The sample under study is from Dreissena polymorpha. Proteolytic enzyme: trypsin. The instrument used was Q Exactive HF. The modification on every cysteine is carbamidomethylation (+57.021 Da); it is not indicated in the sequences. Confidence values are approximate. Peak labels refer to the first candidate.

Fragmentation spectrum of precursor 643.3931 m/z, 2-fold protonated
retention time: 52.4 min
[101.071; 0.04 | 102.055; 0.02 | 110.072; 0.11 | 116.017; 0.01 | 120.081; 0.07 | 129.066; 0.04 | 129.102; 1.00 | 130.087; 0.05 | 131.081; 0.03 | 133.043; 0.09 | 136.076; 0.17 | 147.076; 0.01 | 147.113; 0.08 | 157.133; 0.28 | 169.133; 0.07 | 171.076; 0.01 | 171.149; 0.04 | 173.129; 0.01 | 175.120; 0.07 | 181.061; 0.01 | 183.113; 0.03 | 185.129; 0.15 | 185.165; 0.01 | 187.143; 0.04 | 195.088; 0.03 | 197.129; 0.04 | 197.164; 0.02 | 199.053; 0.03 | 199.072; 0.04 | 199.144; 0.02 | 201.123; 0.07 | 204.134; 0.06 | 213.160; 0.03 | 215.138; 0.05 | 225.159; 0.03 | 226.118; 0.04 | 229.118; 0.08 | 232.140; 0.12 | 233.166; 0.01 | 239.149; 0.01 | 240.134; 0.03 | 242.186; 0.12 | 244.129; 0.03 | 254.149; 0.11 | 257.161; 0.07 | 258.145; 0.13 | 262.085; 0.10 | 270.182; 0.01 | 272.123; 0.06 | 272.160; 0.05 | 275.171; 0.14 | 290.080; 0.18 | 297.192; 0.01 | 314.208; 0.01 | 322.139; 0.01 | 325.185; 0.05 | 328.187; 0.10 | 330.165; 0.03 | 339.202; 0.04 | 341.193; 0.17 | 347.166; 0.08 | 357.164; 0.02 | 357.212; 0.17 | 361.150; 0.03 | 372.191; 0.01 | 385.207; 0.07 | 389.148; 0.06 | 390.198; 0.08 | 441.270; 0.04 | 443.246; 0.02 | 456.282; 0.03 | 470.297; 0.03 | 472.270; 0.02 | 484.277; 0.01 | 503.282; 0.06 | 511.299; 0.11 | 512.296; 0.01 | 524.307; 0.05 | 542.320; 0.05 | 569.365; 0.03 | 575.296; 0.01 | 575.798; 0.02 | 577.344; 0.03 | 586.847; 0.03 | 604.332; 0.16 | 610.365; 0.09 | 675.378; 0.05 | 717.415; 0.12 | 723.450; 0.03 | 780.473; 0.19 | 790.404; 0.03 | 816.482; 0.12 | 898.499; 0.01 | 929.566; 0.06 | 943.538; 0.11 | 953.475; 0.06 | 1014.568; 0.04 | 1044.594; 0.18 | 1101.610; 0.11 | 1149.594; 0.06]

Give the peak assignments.
147.113	y1 +K
275.171	y2 +Q
390.198	y3 +D
503.282	y4 +L
604.332	y5 +T
717.415	y6 +I
816.482	y7 +V
929.566	y8 +I
1044.594	y9 +D
586.847	y10^2 +K
242.186	b2 +LK
357.212	b3 +D
470.297	b4 +I
569.365	b5 +V
129.102	y1-H2O
130.087	y1-NH3
257.161	y2-H2O
258.145	y2-NH3
372.191	y3-H2O
456.282	y8-H2O^2
225.159	b2-NH3
339.202	b3-H2O
314.208	VIT internal
328.187	DIV internal
330.165	TLD internal
441.270	DIVI internal
101.071	imm(Q)

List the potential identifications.
LKDIVITLDQK (prob. 99%)

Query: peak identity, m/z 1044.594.
The annotation at m/z 1044.594 is y9, which stands for the last 9 residues (DIVITLDQK), charge 1+.